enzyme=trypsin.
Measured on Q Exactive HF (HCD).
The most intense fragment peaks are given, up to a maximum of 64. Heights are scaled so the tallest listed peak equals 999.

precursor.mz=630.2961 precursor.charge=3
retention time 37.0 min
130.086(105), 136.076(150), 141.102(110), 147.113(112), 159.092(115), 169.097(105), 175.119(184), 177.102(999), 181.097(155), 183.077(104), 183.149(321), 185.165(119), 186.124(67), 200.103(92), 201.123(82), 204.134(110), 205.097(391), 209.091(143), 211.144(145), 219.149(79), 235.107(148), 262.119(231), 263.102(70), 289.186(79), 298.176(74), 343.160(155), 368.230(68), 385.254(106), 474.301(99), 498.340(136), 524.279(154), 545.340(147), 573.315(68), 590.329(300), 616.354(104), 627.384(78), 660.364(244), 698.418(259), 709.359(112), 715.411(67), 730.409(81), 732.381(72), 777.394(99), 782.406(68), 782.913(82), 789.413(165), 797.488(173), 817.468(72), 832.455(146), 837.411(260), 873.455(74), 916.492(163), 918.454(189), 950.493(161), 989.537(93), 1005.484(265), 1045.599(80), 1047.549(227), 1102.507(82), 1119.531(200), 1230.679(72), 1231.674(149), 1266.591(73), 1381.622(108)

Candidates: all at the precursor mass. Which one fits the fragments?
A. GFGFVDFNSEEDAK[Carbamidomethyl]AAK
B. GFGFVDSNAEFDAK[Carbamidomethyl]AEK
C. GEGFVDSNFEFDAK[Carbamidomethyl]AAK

A. Matching b and y ions: 13 for A, 5 for B and 5 for C.

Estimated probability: 0.90
Assigned peaks: 130.086 -> y(1)-17 | 147.113 -> y(1) | 177.102 -> a(2) | 201.123 -> y(2)-17 | 205.097 -> b(2) | 262.119 -> b(3) | 289.186 -> y(3) | 474.301 -> y(4) | 545.340 -> y(5) | 660.364 -> y(6) | 789.413 -> y(7) | 918.454 -> y(8) | 1005.484 -> y(9) | 1102.507 -> y(10)-17 | 1119.531 -> y(10) | 1266.591 -> y(11) | 1381.622 -> y(12)